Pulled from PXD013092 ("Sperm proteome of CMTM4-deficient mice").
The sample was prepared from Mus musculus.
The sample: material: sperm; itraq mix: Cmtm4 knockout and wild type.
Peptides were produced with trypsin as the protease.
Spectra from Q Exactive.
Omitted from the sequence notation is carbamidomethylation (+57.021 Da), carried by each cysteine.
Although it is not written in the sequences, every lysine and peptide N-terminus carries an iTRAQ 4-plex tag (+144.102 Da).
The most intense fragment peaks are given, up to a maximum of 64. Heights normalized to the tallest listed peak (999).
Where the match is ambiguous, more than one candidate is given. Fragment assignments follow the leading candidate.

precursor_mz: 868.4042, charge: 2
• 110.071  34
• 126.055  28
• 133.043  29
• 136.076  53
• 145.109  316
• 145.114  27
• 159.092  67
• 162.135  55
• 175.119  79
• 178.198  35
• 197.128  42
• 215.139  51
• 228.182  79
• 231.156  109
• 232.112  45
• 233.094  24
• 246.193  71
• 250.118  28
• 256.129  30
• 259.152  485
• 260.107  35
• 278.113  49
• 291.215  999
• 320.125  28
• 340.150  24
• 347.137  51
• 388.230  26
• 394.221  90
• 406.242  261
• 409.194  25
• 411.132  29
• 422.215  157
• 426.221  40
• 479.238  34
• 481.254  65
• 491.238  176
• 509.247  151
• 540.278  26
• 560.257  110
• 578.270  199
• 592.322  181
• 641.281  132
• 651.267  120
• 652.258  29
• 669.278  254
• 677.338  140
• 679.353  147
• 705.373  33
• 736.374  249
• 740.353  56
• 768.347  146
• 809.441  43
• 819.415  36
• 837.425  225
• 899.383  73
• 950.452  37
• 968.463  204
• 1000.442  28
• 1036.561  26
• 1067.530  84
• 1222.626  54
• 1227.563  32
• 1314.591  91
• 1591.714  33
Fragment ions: immonium C(cam) = 133.04 | immonium Y = 136.08 | whole tag = 145.11 | immonium W = 159.09 | a1 = 231.16 | internal CV-CO = 232.11 | internal MT = 233.09 | b1 = 259.15 | internal CV = 260.11 | y1 = 291.22 | internal SCV = 347.14 | y2-H2O = 388.23 | a2 = 394.22 | y2 = 406.24 | internal YSC = 411.13 | b2 = 422.22 | a3 = 481.25 | b3-H2O = 491.24 | b3 = 509.25 | y3 = 592.32 | a4 = 641.28 | b4-H2O = 651.27 | b4-NH3 = 652.26 | b4 = 669.28 | y4 = 679.35 | y5 = 736.37 | a5 = 740.35 | b5 = 768.35 | y6-H2O = 819.42 | y6 = 837.43 | b6 = 899.38 | y7-H2O = 950.45 | y7 = 968.46 | b7 = 1000.44 | y8 = 1067.53 | y9 = 1227.56 | y10 = 1314.59
Top hit: NYSCVMTGSWDK - near certain
Modifications: only the fixed ones | Precursor error: -0.6 ppm | Explained intensity: 79% | Backbone bonds with an ion: 11 of 11 | Peptide ends: one end was not made by the enzyme | Order taken from the database: none